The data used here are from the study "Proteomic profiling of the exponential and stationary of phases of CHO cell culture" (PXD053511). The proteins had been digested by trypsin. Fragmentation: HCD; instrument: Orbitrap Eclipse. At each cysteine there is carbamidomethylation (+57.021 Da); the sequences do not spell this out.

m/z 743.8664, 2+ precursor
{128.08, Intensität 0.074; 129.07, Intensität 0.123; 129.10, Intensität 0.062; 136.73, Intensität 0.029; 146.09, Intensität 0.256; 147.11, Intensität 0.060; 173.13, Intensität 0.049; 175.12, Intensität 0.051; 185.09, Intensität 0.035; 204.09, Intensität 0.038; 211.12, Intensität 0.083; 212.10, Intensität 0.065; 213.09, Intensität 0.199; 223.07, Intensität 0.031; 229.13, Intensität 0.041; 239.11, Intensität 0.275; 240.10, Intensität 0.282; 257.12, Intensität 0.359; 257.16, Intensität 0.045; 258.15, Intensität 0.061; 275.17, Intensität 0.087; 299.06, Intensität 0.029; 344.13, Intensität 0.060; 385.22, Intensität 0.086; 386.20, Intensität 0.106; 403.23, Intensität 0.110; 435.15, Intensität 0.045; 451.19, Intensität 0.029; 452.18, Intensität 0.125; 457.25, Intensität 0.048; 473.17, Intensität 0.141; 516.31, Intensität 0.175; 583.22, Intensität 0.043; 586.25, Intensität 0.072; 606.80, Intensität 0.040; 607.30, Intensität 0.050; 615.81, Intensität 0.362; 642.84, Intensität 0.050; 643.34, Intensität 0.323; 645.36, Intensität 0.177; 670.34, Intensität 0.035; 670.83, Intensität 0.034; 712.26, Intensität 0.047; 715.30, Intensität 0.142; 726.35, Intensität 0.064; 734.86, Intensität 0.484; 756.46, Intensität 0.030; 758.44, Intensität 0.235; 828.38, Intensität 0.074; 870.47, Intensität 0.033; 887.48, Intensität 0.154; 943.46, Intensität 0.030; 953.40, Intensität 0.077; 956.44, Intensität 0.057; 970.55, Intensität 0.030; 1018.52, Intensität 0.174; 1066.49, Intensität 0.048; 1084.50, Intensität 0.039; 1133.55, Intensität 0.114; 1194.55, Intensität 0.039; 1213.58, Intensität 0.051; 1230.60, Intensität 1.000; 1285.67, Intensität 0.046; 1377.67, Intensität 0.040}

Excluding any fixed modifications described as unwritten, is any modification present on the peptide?
No reportable modification.

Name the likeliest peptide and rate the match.
QQPDMELEIQQK
Confidence in the match: 99%

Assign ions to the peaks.
y1-18 129.10, y1 147.11, internal PD-28 185.09, internal PD 213.09, a2 229.13, b2-18 239.11, b2-17 240.10, b2 257.12, y2-18 257.16, y2-17 258.15, y2 275.17, internal PDM 344.13, y3-18 385.22, y3-17 386.20, y3 403.23, b4-18 451.19, b4-17 452.18, internal PDME 473.17, y4 516.31, b5-17 583.22, internal PDMEL 586.25, y10-18^2+ 606.80, y10-17^2+ 607.30, y10^2+ 615.81, y5 645.36, y11-18^2+ 670.83, b6-17 712.26, internal PDMELE 715.30, p-18^2+ 734.86, y6 758.44, y7 887.48, b8-18 953.40, y8 1018.52, b9-18 1066.49, b9 1084.50, y9 1133.55, b10-18 1194.55, y10-17 1213.58, y10 1230.60